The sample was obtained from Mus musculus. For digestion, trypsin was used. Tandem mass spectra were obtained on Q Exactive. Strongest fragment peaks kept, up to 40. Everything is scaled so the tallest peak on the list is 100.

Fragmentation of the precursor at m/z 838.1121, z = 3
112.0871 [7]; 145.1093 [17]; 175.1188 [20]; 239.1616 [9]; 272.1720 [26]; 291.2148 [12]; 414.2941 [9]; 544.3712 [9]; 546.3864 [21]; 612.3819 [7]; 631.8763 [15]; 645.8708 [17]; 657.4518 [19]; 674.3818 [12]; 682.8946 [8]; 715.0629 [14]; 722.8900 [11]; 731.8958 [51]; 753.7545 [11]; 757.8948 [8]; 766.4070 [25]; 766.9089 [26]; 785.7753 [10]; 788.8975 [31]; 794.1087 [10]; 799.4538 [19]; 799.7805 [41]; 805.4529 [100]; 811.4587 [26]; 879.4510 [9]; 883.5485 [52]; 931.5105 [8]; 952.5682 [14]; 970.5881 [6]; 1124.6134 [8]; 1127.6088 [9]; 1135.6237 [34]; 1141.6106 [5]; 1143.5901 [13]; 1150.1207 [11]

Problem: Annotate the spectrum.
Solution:
175.12,y(1) +R
272.17,y(2) +P
544.37,y(3) +K(+144.10)
657.45,y(4) +L
883.55,y(6) +PE
414.29,b(2) +(+144.10)-LR
931.51,b(7)
645.87,b(9)++ +SK(+144.10)
674.38,b(10)++ +G
731.90,b(11)++ +D
952.57,y(7)-H3PO4
1124.61,y(9)-H3PO4
722.89,b(11)-H2O++
766.41,b(12)-H3PO4++
879.45,b(14)-H3PO4++
805.45,precursor-H3PO4+++
612.38,int PELK(+144.10)
112.09,immonium R-NH3
145.11,intact tag
766.91,b(12)-H3PO4++ M+1

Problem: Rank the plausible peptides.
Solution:
1. (+144.10)-LRQQSSSSK(+144.10)GDS(+79.97)PELK(+144.10)PR [almost certain]

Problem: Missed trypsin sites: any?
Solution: 2 altogether: after R2 and K9.

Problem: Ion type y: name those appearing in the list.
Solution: y1, y2, y3, y4 and y6.

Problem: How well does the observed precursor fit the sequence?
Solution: The theoretical m/z is 838.1130, which gives an error of -1.1 ppm.